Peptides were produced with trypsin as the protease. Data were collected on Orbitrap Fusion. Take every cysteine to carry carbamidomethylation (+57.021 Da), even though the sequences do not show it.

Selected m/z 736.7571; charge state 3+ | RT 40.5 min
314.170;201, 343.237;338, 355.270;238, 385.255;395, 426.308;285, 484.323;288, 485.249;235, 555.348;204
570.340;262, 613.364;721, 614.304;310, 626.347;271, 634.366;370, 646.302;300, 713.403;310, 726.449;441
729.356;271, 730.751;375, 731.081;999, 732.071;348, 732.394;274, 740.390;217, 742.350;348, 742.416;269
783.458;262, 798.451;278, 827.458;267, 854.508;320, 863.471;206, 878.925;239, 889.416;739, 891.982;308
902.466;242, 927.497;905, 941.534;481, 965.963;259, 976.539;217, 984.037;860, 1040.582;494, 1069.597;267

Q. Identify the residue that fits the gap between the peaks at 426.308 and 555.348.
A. It works out to 129.040, which fits glutamate (E) (residue mass 129.043).

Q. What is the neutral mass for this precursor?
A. 2207.249 Da [(m/z − 1.00728) × 3].

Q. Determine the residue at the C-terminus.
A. R = arginine.

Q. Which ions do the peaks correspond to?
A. {"y3": 385.255, "y4": 484.323, "y5": 613.364, "y6": 726.449, "y7": 854.508, "y8": 941.534, "y9": 1069.597, "y12++": 713.403, "y14++": 827.458, "y15++": 891.982, "y16++": 927.497, "y17++": 984.037, "b3": 355.270, "b4": 426.308, "b5": 555.348, "b7": 783.458, "b9": 1040.582, "b10++": 570.340, "b11++": 634.366, "b14++": 798.451, "precursor-H2O+++": 730.751, "precursor-NH3+++": 731.081, "internal-IAE": 314.170}

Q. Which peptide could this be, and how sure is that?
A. KLIAEVEKEVQSQLEVLPR
Confidence: almost certain

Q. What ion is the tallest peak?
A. m/z 731.081 represents precursor-NH3+++, namely the whole peptide after loss of ammonia.

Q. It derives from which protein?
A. Histidinol dehydrogenase (hisD, A0ABY0LNH4, Flavobacterium anhuiense), residues 272 to 290.

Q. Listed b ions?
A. b3, b4, b5, b7, b9, b10, b11 and b14.